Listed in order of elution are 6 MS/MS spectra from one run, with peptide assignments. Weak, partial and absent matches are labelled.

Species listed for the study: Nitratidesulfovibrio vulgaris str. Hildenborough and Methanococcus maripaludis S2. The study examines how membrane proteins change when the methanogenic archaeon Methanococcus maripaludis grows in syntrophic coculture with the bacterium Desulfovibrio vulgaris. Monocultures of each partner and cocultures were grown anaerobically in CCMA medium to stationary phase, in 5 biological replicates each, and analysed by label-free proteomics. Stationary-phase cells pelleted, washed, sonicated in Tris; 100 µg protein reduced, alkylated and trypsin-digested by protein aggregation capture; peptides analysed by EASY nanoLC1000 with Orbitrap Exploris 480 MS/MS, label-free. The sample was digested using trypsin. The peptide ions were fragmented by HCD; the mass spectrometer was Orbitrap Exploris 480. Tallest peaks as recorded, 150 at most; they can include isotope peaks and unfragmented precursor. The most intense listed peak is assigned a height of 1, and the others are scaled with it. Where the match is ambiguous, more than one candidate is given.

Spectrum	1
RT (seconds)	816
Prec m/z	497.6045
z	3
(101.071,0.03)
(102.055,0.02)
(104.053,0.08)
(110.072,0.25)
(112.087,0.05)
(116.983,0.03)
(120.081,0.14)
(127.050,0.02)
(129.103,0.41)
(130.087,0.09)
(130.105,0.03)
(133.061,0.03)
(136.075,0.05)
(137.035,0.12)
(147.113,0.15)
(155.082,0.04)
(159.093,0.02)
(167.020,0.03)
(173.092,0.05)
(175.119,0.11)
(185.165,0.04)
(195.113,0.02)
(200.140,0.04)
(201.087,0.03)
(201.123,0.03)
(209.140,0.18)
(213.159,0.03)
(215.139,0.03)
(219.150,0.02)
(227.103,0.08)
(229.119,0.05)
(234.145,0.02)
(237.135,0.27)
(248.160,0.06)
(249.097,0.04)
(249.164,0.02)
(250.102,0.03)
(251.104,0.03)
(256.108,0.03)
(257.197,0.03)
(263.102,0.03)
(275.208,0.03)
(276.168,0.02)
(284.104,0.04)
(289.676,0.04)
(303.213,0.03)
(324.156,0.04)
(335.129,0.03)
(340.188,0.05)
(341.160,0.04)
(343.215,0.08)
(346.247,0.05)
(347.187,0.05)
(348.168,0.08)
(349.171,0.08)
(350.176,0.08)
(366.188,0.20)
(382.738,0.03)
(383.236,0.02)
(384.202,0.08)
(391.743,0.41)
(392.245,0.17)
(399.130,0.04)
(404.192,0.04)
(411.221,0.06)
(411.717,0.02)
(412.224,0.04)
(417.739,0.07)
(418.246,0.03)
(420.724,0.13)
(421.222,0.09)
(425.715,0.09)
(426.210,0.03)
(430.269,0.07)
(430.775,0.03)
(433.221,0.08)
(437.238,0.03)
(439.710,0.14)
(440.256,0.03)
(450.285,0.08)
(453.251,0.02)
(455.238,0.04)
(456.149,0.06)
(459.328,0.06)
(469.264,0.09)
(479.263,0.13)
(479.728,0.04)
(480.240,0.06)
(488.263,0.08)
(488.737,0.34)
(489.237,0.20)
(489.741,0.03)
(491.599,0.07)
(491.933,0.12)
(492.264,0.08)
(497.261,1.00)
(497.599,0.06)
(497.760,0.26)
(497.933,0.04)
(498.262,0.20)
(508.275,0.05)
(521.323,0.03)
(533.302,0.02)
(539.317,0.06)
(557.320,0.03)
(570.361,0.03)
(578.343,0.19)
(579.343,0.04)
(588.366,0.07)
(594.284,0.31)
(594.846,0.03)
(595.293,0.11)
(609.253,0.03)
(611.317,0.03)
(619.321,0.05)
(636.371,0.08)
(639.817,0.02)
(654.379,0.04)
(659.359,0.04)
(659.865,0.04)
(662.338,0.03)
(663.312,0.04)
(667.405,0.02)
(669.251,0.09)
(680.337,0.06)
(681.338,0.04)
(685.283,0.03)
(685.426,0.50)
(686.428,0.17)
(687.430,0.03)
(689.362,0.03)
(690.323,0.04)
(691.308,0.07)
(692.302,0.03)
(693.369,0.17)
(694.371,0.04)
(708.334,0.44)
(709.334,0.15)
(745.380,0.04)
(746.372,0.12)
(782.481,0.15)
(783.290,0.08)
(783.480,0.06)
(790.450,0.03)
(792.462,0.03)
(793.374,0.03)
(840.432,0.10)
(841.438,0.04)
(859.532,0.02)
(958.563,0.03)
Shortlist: {"HVELDNPPEIAKK at M+1": "probable, 90%"}
Monoisotopic mass: 1488.7936 Da
Backbone bonds with an ion: 10 of 12
Organism: Methanococcus maripaludis
Assigned peaks: y6 at 685.426, b6 at 708.334, y7++ at 391.743, y1-H2O at 129.103, b5 at 594.284, b2 at 237.135, H immonium at 110.072, a2 at 209.140, y6 iso1 at 686.428, y7++ iso1 at 392.245, y1 at 147.113, b6 iso1 at 709.334, y7 at 782.481, b4 at 479.263, precursor-NH3+++ iso1 at 491.933, b5 iso1 at 595.293, y1-NH3 at 130.087, int PPEIAK at 636.371, b3-H2O at 348.168, precursor-NH3+++ iso2 at 492.264, y6++ at 343.215, y5 at 588.366, b6-NH3 at 691.308, precursor-NH3+++ at 491.599, y4 at 459.328, a6 at 680.337, int PEIAK at 539.317, y7 iso1 at 783.480, int PEI at 340.188, int PPEIA at 508.275, y3 at 346.247, b6-H2O at 690.323, int PPE at 324.156, a6 iso1 at 681.338, y8-NH3++ at 440.256, y7-H2O++ at 382.738, y6 iso2 at 687.430, y2 at 275.208, int PPEI at 437.238, y1-H2O iso1 at 130.105, y2-H2O at 257.197, y5-H2O at 570.361, y7-H2O++ iso1 at 383.236, E immonium at 102.055

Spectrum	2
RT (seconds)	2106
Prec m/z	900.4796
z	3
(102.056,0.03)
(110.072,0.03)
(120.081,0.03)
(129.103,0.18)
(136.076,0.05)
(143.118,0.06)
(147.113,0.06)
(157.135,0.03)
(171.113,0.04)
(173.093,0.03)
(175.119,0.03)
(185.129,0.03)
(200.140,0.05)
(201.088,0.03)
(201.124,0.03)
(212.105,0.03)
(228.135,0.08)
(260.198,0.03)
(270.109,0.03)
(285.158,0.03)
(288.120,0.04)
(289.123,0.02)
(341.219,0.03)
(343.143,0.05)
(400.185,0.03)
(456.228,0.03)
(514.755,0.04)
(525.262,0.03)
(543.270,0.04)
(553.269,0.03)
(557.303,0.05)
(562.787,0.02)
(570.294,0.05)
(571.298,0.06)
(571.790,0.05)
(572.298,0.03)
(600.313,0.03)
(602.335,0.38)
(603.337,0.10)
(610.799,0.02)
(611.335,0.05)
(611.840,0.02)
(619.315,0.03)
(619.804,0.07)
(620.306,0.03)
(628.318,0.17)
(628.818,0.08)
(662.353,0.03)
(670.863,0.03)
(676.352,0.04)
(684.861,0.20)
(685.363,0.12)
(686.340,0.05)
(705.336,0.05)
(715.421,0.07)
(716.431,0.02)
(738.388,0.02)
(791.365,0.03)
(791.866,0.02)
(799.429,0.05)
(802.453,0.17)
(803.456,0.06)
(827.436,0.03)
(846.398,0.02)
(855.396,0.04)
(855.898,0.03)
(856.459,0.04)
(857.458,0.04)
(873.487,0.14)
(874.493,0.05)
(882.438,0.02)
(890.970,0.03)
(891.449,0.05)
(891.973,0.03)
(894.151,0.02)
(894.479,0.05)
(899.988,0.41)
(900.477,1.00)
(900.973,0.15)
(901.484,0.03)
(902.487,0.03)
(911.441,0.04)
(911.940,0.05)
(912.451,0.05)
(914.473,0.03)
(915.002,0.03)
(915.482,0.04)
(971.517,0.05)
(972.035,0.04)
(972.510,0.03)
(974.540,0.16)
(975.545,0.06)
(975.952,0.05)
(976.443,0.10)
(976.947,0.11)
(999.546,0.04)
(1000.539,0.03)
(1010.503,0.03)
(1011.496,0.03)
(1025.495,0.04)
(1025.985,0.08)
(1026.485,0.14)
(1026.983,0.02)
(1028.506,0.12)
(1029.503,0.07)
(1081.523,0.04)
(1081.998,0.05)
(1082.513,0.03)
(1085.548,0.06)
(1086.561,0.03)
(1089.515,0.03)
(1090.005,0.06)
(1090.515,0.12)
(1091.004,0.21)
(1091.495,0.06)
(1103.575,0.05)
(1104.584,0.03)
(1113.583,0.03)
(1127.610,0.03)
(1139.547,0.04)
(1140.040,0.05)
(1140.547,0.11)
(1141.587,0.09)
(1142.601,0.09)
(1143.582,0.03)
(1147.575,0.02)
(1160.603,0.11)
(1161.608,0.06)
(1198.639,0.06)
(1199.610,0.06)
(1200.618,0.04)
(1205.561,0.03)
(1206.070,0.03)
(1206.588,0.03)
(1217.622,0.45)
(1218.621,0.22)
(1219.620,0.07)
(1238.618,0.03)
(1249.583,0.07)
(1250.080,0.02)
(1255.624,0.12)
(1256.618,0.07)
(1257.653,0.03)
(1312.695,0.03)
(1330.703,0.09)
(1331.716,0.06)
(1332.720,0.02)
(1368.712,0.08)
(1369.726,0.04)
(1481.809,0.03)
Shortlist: {"GLNDGIKESNINLIGGETASLPNMIK at M+1": "confident, 99%"}
Monoisotopic mass: 2697.4007 Da
Backbone bonds with an ion: 20 of 25
Organism: Methanococcus maripaludis
Assigned peaks: y12 at 1217.622, y5 at 602.335, y12 iso1 at 1218.621, b13++ at 684.861, y1-H2O at 129.103, b12++ at 628.318, y7 at 802.453, y9 at 974.540, y8 at 873.487, b10 at 1028.506, b12 at 1255.624, b13++ iso1 at 685.363, y11 at 1160.603, y5 iso1 at 603.337, y13 at 1330.703, b11 at 1141.587, b13 at 1368.712, int LN at 228.135, b12++ iso1 at 628.818, y12 iso2 at 1219.620, b12-NH3++ at 619.804, y6 at 715.421, b12 iso1 at 1256.618, b10 iso1 at 1029.503, y11 iso1 at 1161.608, b11++ at 571.298, y9 iso1 at 975.545, y1 at 147.113, y12-H2O at 1199.610, y7 iso1 at 803.456, y13 iso1 at 1331.716, y23-H2O++ at 1198.639, a2 at 143.118, int LN-CO at 200.140, int PNM at 343.143, precursor-NH3+++ at 894.479, y8 iso1 at 874.493, b6 at 570.294, y10 at 1103.575, a8 at 799.429, y8-NH3 at 856.459, b10++ at 514.755, b13-NH3++ at 676.352, int GET at 288.120, y12-H2O iso1 at 1200.618, b2 at 171.113, b13 iso1 at 1369.726, b9 iso1 at 915.482, y8-NH3 iso1 at 857.458, b12-H2O++ at 619.315, b12-NH3 at 1238.618, b6-NH3 at 553.269, b8 at 827.436, b12-NH3++ iso1 at 620.306, int LPNM at 456.228, b10-H2O at 1010.503, y10 iso1 at 1104.584, y13-H2O at 1312.695, int INL at 341.219, b3 at 285.158, b4 at 400.185, y11-NH3 at 1143.582, int GET-H2O at 270.109, b9 at 914.473, y12-H2O++ at 600.313, int SL at 201.124, int TA at 173.093, b14 at 1481.809, y2 at 260.198, E immonium at 102.056, int PN at 212.105, y6 iso1 at 716.431, y13 iso2 at 1332.720, b11-NH3++ at 562.787, precursor-H2O+++ at 894.151

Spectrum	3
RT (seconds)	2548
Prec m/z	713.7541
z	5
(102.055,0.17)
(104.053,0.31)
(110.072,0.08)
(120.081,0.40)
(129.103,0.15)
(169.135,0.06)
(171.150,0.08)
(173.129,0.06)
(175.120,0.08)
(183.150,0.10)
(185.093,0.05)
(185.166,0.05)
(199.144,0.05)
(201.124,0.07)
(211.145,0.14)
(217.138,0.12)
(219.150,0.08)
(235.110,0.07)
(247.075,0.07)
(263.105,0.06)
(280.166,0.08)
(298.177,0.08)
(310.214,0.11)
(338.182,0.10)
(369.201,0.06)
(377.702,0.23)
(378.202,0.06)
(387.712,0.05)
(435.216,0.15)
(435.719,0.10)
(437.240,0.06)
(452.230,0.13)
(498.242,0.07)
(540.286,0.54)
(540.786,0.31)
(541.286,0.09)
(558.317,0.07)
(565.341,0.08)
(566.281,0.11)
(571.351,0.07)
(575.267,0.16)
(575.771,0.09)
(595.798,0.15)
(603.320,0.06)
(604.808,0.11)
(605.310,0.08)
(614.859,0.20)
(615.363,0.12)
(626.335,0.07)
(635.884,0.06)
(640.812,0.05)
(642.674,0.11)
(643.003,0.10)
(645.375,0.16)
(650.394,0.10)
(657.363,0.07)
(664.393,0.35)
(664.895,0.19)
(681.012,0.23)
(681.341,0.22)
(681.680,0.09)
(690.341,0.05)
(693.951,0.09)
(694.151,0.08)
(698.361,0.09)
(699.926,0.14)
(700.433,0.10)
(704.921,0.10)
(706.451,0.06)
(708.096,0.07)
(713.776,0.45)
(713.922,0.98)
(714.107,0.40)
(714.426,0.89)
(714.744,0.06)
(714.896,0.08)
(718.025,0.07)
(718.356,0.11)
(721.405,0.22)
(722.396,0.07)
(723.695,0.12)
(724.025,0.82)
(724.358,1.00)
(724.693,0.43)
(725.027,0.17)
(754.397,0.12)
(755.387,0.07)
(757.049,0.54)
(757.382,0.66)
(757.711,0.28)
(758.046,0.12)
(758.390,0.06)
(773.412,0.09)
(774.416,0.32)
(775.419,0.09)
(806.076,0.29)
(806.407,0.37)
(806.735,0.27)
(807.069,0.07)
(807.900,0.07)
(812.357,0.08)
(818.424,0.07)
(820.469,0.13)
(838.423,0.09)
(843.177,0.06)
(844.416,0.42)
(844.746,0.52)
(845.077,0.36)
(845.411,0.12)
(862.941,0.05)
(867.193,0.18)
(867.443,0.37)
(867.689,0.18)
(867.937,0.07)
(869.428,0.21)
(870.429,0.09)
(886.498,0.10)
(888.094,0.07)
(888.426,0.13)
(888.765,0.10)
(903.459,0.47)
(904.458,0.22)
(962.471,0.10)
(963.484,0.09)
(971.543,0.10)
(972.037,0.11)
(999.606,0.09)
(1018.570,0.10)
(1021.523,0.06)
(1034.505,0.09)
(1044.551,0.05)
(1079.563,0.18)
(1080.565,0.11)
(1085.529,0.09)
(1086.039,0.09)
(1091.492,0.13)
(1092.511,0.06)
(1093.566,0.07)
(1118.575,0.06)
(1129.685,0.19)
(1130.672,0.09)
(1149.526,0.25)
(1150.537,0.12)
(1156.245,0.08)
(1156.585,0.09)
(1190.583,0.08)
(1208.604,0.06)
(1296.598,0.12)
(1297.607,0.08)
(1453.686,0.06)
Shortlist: {"TVHPPLEEMDFVEDYARDLVEPLN(deam)GAKEGHR": "confident, 98%"}
Monoisotopic mass: 3563.6991 Da
Backbone bonds with an ion: 19 of 30
Organism: Methanococcus maripaludis
Assigned peaks: y19+++ iso1 at 724.358, y19+++ at 724.025, y20+++ iso1 at 757.382, y10++ at 540.286, y20+++ at 757.049, y22+++ iso1 at 844.746, b8 at 903.459, y19+++ iso2 at 724.693, y22+++ at 844.416, F immonium at 120.081, y21+++ iso1 at 806.407, y22+++ iso2 at 845.077, b7 at 774.416, M immonium at 104.053, y10++ iso1 at 540.786, y21+++ at 806.076, y20+++ iso2 at 757.711, y21+++ iso2 at 806.735, b10 at 1149.526, y18+++ at 681.012, y7++ at 377.702, b8 iso1 at 904.458, y18+++ iso1 at 681.341, y8 at 869.428, y10 at 1079.563, E immonium at 102.055, y19+++ iso3 at 725.027, b10++ at 575.267, b6 at 645.375, y8++ at 435.216, y11-H2O++ at 595.798, int PL at 211.145, b8++ at 452.230, y23+++ iso1 at 888.426, y22+++ iso3 at 845.411, y7 at 754.397, b11 at 1296.598, y20+++ iso3 at 758.046, b10 iso1 at 1150.537, int PPLEE at 566.281, y11++ at 604.808, y10 iso1 at 1080.565, y17+++ at 642.674, b3 at 338.182, y8++ iso1 at 435.719, int PL-CO at 183.150, y17+++ iso1 at 643.003, y23+++ iso2 at 888.765, y19++ at 1085.529, y18+++ iso2 at 681.680, b9 at 1034.505, b7 iso1 at 775.419, y8 iso1 at 870.429, b10++ iso1 at 575.771, y10++ iso2 at 541.286, y19++ iso1 at 1086.039, H immonium at 110.072, y11++ iso1 at 605.310, y1 at 175.120, y11-H2O at 1190.583, b11 iso1 at 1297.607, y21+++ iso3 at 807.069, b2 at 201.124, y4 at 498.242, y23+++ at 888.094, int YA at 235.110, y5 at 626.335, int MD at 247.075, y3 at 369.201, int PPLE at 437.240, int DF at 263.105, a2 at 173.129, y7++ iso1 at 378.202, y11 at 1208.604, b7++ at 387.712

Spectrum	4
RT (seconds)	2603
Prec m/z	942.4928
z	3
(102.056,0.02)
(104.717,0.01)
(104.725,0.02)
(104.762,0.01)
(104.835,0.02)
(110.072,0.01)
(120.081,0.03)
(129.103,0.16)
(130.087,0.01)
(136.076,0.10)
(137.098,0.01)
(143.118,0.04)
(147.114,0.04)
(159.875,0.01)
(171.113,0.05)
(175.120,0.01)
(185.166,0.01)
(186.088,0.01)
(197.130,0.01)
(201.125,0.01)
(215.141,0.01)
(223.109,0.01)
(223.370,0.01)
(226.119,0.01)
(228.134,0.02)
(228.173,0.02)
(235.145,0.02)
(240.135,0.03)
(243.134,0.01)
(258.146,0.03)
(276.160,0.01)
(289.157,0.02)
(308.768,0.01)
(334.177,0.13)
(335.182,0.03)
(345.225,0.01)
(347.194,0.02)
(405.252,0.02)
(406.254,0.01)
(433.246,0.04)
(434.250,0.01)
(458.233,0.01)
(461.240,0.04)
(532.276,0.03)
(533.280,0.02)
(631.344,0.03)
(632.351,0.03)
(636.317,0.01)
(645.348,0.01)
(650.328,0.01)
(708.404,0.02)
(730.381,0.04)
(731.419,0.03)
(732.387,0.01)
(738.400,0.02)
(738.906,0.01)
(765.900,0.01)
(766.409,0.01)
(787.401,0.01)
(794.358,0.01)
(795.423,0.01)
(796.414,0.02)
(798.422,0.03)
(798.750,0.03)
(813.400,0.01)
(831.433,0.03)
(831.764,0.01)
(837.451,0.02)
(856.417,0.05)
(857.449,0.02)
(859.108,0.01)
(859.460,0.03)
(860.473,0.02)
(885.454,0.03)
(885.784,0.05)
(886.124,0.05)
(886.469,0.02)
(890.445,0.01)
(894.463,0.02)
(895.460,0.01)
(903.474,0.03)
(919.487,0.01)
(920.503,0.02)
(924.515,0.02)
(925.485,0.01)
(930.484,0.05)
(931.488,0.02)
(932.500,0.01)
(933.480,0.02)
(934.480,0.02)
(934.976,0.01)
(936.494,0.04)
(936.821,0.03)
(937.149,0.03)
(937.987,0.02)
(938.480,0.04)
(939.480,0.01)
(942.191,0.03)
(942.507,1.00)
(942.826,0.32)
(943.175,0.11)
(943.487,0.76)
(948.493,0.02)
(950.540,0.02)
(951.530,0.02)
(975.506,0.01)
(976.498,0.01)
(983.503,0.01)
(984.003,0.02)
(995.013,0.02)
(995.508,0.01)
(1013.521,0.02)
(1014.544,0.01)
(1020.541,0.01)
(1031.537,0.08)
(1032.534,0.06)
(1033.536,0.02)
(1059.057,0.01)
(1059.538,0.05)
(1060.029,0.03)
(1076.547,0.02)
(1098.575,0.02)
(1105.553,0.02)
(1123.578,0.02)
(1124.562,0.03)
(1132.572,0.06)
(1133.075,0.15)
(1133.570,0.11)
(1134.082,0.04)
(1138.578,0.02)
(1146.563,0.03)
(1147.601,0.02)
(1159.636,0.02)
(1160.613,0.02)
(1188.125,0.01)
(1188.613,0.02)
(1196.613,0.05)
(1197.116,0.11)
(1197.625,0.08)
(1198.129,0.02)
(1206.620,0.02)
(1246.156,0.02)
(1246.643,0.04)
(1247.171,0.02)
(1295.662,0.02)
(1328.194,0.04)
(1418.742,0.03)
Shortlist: {"AVYVKFEISQ(deam)ELEEKTAEVVANAEK": "likely, 75%", "other": "unlikely, 25%"}
Assigned peaks: y1-H2O at 129.103, y20++ at 1133.075, b3 at 334.177, y21++ at 1197.116, y20++ iso1 at 1133.570, Y immonium at 136.076, y21++ iso1 at 1197.625, y10 at 1031.537, y10 iso1 at 1032.534, y19++ at 1059.538, y23+++ iso1 at 886.124, y9 at 930.484, b2 at 171.113, y23+++ at 885.784, y22++ at 1246.643, a2 at 143.118, y1 at 147.114, b4 at 433.246, y17++ at 938.480, precursor-H2O+++ at 936.494, y4 at 461.240, y23++ at 1328.194, precursor-H2O+++ iso1 at 936.821, b3 iso1 at 335.182, y8 at 859.460, y6 at 631.344, y5 at 532.276, precursor-H2O+++ iso2 at 937.149, F immonium at 120.081, y22+++ at 831.433, y20-NH3++ at 1124.562, y2-H2O at 258.146, y9 iso1 at 931.488, y21-NH3++ at 1188.613, y21++ iso2 at 1198.129, b7 at 837.451, y11 at 1159.636, y18++ at 995.013, b8 at 950.540, int VK at 228.173, y10-H2O at 1013.521, y10 iso2 at 1033.536, b17++ at 984.003, y3 at 347.194, y5 iso1 at 533.280, a4 at 405.252, b11 at 1295.662, b6 at 708.404, b20-H2O++ at 1138.578, b20++ at 1147.601, E immonium at 102.056, b16++ at 948.493, int EI-CO at 215.141, b4 iso1 at 434.250, int EI at 243.134, y22+++ iso1 at 831.764, y21-H2O++ at 1188.125, y18++ iso1 at 995.508, y9 iso2 at 932.500, b17-NH3++ at 975.506, y14++ at 765.900, b9-NH3 at 1020.541, int AN at 186.088, int IS at 201.125, y2 at 276.160, y1-NH3 at 130.087, a4 iso1 at 406.254

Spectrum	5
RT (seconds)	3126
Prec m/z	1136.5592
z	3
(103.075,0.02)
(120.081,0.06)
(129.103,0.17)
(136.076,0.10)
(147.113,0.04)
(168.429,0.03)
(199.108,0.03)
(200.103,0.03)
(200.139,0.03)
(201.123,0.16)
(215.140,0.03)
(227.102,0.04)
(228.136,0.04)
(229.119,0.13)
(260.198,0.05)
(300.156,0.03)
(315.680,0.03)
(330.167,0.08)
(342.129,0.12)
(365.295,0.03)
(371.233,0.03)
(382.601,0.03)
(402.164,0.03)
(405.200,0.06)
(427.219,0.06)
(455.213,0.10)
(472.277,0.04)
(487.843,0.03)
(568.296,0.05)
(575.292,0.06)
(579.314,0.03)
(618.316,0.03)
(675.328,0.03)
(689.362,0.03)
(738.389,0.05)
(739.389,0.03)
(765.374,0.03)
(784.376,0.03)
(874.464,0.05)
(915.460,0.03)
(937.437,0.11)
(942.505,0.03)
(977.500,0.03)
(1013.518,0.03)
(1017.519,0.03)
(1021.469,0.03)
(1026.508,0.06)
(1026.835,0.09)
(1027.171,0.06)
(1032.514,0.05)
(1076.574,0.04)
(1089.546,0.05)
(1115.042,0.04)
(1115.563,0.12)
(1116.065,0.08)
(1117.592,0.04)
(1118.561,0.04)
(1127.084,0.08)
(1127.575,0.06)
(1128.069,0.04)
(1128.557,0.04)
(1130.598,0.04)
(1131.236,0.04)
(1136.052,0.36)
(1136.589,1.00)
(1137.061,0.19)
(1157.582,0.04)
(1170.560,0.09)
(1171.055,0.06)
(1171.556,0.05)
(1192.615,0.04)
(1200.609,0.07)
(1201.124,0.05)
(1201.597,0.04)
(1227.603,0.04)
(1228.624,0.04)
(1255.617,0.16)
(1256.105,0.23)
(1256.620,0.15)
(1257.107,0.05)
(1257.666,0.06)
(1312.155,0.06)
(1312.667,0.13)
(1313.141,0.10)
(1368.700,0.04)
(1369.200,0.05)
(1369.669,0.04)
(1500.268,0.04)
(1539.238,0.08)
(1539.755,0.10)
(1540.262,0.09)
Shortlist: {"DITPEDILGIYDDVEISEDGKTNWIGLKEE at M+1": "probable, 90%"}
Monoisotopic mass: 3405.6351 Da
Backbone bonds with an ion: 10 of 29
Organism: Methanococcus maripaludis
Assigned peaks: a2 at 201.123, y22++ at 1255.617, y23++ iso1 at 1312.667, b2 at 229.119, int PED at 342.129, int PEDI at 455.213, Y immonium at 136.076, y20++ at 1170.560, y27+++ iso1 at 1026.835, b3 at 330.167, y27++ at 1539.238, y10-NH3 at 1200.609, y23++ at 1312.155, y20++ iso1 at 1171.055, y27+++ iso2 at 1027.171, y11-NH3 at 1257.666, y3 at 405.200, b4 at 427.219, y27+++ at 1026.508, y24++ iso1 at 1369.200, y9 at 1089.546, int PEDIL at 568.296, y7 at 874.464, y20++ iso2 at 1171.556, y24++ at 1368.700, y16-H2O++ at 915.460, b7 at 784.376, int LKE at 371.233

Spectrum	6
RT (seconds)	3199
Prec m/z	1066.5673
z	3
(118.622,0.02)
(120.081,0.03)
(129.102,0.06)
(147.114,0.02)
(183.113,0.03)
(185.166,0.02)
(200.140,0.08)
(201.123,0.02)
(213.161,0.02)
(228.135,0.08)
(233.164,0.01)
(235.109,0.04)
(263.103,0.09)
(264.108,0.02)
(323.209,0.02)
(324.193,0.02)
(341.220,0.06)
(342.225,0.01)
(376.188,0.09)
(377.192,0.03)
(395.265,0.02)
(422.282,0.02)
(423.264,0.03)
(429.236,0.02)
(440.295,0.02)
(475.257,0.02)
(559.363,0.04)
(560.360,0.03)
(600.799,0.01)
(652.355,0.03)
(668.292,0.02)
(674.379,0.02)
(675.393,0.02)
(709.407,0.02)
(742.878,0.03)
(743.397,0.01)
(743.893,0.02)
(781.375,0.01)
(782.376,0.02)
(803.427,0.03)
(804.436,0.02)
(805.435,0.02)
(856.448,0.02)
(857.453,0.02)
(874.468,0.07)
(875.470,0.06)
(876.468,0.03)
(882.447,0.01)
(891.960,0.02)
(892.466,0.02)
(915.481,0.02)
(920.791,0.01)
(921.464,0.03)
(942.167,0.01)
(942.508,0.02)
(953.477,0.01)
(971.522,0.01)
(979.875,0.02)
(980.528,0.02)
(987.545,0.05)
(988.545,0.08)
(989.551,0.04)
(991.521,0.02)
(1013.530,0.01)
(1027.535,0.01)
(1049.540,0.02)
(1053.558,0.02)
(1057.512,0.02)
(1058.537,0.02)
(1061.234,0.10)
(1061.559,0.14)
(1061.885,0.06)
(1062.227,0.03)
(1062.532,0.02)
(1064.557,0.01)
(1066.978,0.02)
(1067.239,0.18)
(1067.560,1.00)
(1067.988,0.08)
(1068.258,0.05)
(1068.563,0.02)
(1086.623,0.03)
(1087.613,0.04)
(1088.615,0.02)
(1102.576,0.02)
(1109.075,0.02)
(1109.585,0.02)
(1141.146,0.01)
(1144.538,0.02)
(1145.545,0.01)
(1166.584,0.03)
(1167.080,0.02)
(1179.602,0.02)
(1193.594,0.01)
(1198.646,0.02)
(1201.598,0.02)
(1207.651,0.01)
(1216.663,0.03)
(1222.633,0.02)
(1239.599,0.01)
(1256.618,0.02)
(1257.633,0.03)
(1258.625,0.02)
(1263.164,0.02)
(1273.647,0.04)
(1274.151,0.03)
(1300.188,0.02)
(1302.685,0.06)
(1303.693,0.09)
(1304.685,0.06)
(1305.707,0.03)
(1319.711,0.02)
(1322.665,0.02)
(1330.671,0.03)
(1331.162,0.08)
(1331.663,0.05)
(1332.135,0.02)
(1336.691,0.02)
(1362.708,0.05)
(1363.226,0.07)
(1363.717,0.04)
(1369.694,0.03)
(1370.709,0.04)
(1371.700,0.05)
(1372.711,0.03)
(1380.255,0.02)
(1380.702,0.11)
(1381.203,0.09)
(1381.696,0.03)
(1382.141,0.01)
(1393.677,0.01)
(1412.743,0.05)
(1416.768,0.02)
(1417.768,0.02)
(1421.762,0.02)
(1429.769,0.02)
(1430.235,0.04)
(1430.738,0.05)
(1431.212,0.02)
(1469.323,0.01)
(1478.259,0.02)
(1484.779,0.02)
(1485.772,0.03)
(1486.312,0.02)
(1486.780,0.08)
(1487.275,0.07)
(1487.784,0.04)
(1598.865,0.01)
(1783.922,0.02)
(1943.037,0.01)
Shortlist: {"DFIVSIEDHSIIGGLGGAISEVIAEDGLNKK at M+1": "likely, 80%", "DFIVSIEDHSIVAGLGGAISEVIAEDGLNKK at M+1": "unlikely, 10%"}
Assigned peaks for the leading candidate: b3 at 376.188, y12 iso1 at 1303.693, b2 at 263.103, int IGG at 228.135, y9 iso1 at 988.545, y8 at 874.468, y8 iso1 at 875.470, y1-H2O at 129.102, y12 at 1302.685, int IIGG at 341.220, b12 iso2 at 1371.700, y9 at 987.545, y5 at 559.363, a2 at 235.109, y9 iso2 at 989.551, b12 iso1 at 1370.709, b12 at 1369.694, b12 iso3 at 1372.711, y8 iso2 at 876.468, F immonium at 120.081, y10 at 1086.623, b3 iso1 at 377.192, y7 at 803.427, b2 iso1 at 264.108, b4 at 475.257, b11 at 1256.618, y8-NH3 at 857.453, y7 iso1 at 804.436, y7 iso2 at 805.435, b20++ at 991.521, y11-NH3 at 1198.646, y6 at 674.379, y8-H2O at 856.448, y1 at 147.114, int VSIE at 429.236, b18-H2O++ at 882.447, int IIGG iso1 at 342.225